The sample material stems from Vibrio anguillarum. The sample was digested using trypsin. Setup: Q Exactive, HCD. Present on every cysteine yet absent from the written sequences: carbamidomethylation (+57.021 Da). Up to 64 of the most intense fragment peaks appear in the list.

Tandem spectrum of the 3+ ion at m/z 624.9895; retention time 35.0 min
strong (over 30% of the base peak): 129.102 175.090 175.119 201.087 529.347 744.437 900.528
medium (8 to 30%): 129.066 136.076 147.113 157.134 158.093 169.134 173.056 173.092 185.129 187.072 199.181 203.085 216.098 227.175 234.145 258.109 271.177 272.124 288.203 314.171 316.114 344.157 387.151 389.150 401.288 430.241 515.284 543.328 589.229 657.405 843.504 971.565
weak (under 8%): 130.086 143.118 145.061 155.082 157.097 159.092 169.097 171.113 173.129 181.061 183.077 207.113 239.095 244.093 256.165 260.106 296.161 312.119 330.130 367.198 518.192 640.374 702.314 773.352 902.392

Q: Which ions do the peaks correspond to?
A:
744.437,y6
175.119,y1
175.090,a2
129.102,GV-CO internal
900.528,y8
201.087,EA internal
529.347,y4
288.203,y2
657.405,y5
216.098,SQ internal
187.072,GE internal
401.288,y3
203.085,b2
185.129,AL internal
971.565,y9
589.229,b6
316.114,GEE internal
173.092,EA-CO internal
157.134,AL-CO internal
843.504,y7
199.181,LL-CO internal
387.151,GEEA internal
271.177,y2-NH3
314.171,EAL internal
258.109,EAG internal
272.124,AEA internal
129.066,AG internal
389.150,b4
344.157,SQQ internal
227.175,LL internal
158.093,y1-NH3
702.314,b7
183.077,EA-H2O internal
773.352,b8
256.165,ALA internal
640.374,y5-NH3
902.392,b9
157.097,GV internal
518.192,b5
312.119,EEA-H2O internal
330.130,EEA internal
296.161,EAL-H2O internal
260.106,b3

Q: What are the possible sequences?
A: AMGEEALAEAGVSQQLLR
Posterior probability: 0.99